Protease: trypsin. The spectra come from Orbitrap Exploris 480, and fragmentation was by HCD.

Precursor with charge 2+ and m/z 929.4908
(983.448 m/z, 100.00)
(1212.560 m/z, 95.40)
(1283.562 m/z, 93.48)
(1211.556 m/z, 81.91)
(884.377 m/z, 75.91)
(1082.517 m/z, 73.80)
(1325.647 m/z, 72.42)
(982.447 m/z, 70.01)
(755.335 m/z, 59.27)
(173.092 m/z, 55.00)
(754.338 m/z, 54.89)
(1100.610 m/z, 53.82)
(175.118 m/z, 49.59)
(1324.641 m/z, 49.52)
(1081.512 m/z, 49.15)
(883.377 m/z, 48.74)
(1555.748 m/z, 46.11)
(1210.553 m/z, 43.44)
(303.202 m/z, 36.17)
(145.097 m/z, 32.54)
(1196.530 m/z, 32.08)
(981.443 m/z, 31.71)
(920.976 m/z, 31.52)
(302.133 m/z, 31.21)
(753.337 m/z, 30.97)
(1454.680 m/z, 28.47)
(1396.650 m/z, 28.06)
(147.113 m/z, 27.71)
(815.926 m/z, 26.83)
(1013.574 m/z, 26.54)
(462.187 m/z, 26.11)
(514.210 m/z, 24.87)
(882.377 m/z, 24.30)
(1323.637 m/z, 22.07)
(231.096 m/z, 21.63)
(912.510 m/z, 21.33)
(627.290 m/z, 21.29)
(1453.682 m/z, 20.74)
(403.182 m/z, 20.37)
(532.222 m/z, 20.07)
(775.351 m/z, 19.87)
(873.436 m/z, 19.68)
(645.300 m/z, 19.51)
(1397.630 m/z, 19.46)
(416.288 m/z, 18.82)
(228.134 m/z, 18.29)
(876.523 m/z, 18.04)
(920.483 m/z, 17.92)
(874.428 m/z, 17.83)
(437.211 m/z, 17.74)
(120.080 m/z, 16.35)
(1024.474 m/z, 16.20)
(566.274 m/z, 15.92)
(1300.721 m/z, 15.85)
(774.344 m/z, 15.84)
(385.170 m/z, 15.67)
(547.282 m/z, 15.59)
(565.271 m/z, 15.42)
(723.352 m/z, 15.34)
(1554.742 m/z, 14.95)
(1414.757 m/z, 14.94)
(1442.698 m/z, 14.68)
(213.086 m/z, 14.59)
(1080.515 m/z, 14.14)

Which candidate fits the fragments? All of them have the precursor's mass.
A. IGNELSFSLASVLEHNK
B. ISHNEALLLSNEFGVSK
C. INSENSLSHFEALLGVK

Option C. Matched b and y ions stand at 1 for A, 1 for B and 14 for C.

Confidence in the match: confident, 99%
Marked peaks:
120.080,imm. F
147.113,y1
228.134,b2
303.202,y3
416.288,y4
565.271,b10^2+
815.926,y15^2+
876.523,y8
920.483,parent-18^2+
920.976,parent-17^2+
982.447,b9
1013.574,y9
1100.610,y10
1300.721,y12
1414.757,y13
1442.698,b13
1555.748,b14